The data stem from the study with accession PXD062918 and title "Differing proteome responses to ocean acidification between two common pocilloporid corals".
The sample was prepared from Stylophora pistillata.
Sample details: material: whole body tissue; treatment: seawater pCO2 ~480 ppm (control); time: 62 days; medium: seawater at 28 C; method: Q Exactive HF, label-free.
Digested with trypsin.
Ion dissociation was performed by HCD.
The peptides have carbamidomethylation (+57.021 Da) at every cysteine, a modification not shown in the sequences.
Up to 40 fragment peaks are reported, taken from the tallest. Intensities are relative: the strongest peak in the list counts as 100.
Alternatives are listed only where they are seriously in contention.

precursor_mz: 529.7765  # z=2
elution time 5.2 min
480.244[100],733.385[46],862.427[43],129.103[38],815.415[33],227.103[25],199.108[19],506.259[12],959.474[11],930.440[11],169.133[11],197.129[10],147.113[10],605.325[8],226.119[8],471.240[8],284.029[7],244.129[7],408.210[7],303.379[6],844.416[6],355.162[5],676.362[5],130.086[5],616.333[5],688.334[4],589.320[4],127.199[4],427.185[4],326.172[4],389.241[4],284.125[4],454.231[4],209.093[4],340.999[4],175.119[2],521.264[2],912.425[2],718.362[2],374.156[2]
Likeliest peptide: VPEGAVSNGTK - 0.99
Modifications: none; Chemical formula: C44H75N13O17; Precursor mass error: -1.8 ppm; Matched intensity: 76%; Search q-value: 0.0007; Taxon: Stylophora pistillata
Assignments:
y1: 147.11
y5: 506.26
y6: 605.33
y7: 676.36
y8: 733.39
y9: 862.43
y10: 959.47
y10^2: 480.24
b2: 197.13
b3: 326.17
b5: 454.23
y1-18: 129.10
y1-17: 130.09
y9-18: 844.42
y10-18^2: 471.24
a2: 169.13
precursor-17^2: 521.26
internal-PE-28: 199.11
internal-PE-18: 209.09
internal-PE: 227.10
internal-PEG: 284.13
internal-PEGA: 355.16